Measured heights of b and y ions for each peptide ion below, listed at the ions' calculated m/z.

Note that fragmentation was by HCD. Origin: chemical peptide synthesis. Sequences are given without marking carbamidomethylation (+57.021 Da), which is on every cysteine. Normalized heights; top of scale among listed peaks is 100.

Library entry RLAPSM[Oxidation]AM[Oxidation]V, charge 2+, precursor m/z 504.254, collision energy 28
118.086	7	y1
219.645	1	b4(2+)
265.122	31	y2
270.192	5	b2
336.159	10	y3
336.679	31	b6(2+)
341.230	40	b3
372.197	59	b7(2+)
438.282	2	b4
445.715	29	b8(2+)
483.194	2	y4
525.314	11	b5
570.226	1	y5
667.279	17	y6
672.350	53	b6
738.316	2	y7
743.387	100	b7
890.422	23	b8

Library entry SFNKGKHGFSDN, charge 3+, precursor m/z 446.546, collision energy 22
133.061	24	y1
235.108	5	b2
248.088	3	y2
400.214	1	b7(2+)
428.725	2	b8(2+)
477.246	1	b4
495.244	1	y9(2+)
502.259	6	b9(2+)
545.775	8	b10(2+)
552.265	16	y10(2+)
603.289	100	b11(2+)
625.799	5	y11(2+)
662.362	1	b6

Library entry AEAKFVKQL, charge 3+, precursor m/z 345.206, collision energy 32
132.102	65	y1
201.087	77	b2
260.160	56	y2
272.124	5	b3
381.747	16	y6(2+)
388.255	100	y3
400.219	10	b4
487.324	22	y4
547.287	23	b5
634.392	26	y5
646.356	7	b6
762.487	8	y6